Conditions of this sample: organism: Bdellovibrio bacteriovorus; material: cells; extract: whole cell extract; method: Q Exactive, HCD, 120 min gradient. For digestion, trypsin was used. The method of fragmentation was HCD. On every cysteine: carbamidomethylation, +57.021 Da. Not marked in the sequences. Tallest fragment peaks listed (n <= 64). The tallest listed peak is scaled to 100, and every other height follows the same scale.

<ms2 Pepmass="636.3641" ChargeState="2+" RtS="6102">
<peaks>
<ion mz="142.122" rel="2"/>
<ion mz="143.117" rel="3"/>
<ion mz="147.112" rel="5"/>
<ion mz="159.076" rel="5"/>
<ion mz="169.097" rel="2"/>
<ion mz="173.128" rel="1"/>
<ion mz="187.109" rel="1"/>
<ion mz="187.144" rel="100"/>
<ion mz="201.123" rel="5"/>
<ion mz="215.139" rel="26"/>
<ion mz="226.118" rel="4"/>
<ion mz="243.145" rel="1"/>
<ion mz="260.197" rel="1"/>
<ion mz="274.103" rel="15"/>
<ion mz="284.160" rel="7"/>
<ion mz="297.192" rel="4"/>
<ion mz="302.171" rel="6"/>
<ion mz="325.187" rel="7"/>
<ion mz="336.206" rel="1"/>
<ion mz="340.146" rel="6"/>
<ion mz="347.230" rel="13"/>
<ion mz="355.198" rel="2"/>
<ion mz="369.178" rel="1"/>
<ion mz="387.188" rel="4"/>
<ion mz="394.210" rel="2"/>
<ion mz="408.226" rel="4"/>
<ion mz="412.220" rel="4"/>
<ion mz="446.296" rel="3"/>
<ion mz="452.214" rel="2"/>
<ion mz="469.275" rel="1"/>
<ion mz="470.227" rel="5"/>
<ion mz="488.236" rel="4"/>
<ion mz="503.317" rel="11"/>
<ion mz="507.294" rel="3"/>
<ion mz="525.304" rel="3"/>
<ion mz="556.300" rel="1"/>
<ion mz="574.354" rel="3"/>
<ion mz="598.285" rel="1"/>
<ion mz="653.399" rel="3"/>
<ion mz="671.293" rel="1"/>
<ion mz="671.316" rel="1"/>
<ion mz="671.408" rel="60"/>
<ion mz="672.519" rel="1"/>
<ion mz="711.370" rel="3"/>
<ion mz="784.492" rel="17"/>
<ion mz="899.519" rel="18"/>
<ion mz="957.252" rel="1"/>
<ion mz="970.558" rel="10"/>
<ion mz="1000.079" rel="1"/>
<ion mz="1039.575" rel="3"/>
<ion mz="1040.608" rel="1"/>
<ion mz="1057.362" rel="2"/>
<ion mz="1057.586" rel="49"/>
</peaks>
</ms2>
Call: TLSADLPAGVSLK (secure, 99%)
Chemical formula: C56H98N14O19 | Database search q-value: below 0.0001 | Protein: Transport protein involved in the [Fe-S] cluster assembly (sufD, Q6MRA4) | Protein positions: 96-108 | Protein's organism: Bdellovibrio bacteriovorus
Marked peaks:
| m/z | ion |
|---|---|
| 187.14 | a2 |
| 671.41 | y7 |
| 1057.59 | y11 |
| 215.14 | b2 |
| 899.52 | y9 |
| 784.49 | y8 |
| 274.10 | internal SAD |
| 347.23 | y3 |
| 503.32 | y5 |
| 970.56 | y10 |
| 284.16 | b3-H2O |
| 325.19 | internal PAGV |
| 302.17 | b3 |
| 201.12 | internal LS |
| 159.08 | internal SA |
| 470.23 | b5-H2O |
| 147.11 | y1 |
| 387.19 | internal LSAD |
| 488.24 | b5 |
| 226.12 | internal PAG |
| 412.22 | internal PAGVS |
| 1039.58 | y11-H2O |
| 525.30 | internal PAGVSL |
| 653.40 | y7-H2O |
| 446.30 | y4 |
| 574.35 | y6 |
| 355.20 | b4-H2O |
| 169.10 | internal PA |
| 173.13 | internal LS-CO |
| 260.20 | y2 |
| 187.11 | internal VS |
| 336.21 | y7++ |